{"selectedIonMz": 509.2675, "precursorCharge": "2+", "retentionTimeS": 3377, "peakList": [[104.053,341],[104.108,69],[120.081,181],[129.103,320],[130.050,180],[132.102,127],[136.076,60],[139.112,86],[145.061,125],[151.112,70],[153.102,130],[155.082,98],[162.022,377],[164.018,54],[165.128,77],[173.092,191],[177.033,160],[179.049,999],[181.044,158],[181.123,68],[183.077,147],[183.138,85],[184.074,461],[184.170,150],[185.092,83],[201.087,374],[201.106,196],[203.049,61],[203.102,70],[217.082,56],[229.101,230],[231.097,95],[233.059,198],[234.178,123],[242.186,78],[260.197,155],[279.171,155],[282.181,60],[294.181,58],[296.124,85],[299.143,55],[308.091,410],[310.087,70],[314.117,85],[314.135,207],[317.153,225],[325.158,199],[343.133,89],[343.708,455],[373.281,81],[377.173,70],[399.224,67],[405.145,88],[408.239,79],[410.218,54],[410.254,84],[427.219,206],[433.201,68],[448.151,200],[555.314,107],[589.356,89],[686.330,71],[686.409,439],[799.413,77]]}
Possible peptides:
1. EAMPSELKL, probability 99%
PTMs: none
Formula: C44H76N10O15S
Monoisotopic mass: 1016.5212 Da
Precursor mass error: -0.8 ppm
Explained intensity: 31%
Cleavages seen: 6 of 8
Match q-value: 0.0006
Protein's organism: Mus musculus
Order not shown by the fragments: E1-A2, S5-E6
Peak labels: 104.05 (M immonium); 132.10 (y(1)); 173.09 (a(2)); 183.08 (b(2)-H2O); 201.09 (b(2)); 242.19 (y(2)-H2O); 260.20 (y(2)); 296.12 (internal PSE-H2O); 314.12 (b(3)-H2O); 314.14 (internal PSE); 343.71 (y(6)^2); 373.28 (y(3)); 427.22 (internal PSEL); 555.31 (internal PSELK); 589.36 (y(5)); 686.41 (y(6))

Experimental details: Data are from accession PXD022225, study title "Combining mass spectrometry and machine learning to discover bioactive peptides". The material is from Mus musculus. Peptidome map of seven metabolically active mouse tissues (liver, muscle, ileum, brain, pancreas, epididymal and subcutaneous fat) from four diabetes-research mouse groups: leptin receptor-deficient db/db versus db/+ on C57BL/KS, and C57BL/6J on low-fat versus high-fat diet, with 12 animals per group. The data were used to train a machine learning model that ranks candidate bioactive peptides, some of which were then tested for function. Heat-stabilized tissue extracted with 0.5% acetic acid or 6 M urea, 10 kDa MWCO filtration, C8 StageTips, no reduction/alkylation; nano-LC C18 160 min gradient on Q Exactive/QE HF, top6 HCD DDA. Digestion protocol: none (no protease). Note that fragmentation was by HCD.